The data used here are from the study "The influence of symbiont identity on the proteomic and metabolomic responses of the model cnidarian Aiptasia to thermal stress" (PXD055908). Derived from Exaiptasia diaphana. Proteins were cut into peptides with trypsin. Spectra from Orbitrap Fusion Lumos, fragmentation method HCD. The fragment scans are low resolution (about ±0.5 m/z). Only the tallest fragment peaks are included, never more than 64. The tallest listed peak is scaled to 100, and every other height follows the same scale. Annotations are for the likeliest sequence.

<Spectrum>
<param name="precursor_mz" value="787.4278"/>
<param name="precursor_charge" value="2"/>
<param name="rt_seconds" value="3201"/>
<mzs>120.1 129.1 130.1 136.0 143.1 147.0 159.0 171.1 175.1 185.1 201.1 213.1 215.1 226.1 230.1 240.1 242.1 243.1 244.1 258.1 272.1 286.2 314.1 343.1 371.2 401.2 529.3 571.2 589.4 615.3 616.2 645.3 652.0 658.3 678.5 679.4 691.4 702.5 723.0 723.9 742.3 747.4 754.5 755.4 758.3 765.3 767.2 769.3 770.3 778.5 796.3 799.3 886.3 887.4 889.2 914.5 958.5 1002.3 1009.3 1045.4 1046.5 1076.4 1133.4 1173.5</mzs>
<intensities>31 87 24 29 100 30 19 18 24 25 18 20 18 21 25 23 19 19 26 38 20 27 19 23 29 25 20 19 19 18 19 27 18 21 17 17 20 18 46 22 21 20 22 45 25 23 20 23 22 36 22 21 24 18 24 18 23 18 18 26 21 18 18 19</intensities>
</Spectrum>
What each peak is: 147.0 = y1 +K; 645.3 = y5; 758.3 = y6 +I; 958.5 = y8 +SL; 1045.4 = y9 +S; 1173.5 = y10 +Q; 702.5 = y12²⁺ +DD; 171.1 = b1 +(cam)-I; 286.2 = b2 +D; 401.2 = b3 +D; 529.3 = b4 +Q; 616.2 = b5 +S; 129.1 = y1-H2O; 799.3 = b7-NH3; 143.1 = a1; 258.1 = a2; 778.5 = prec-H2O²⁺; 1046.5 = y9+i
Candidates:
#1 (cam)-IDDQSSLIEQLKK (prob. 85%)
Formula: C67H116N18O25; Calculated mass: 1572.8359 Da; Precursor error: +3.3 ppm; Share of listed intensity explained: 36%; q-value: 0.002; Order taken from the database: S6-L7, E9-K12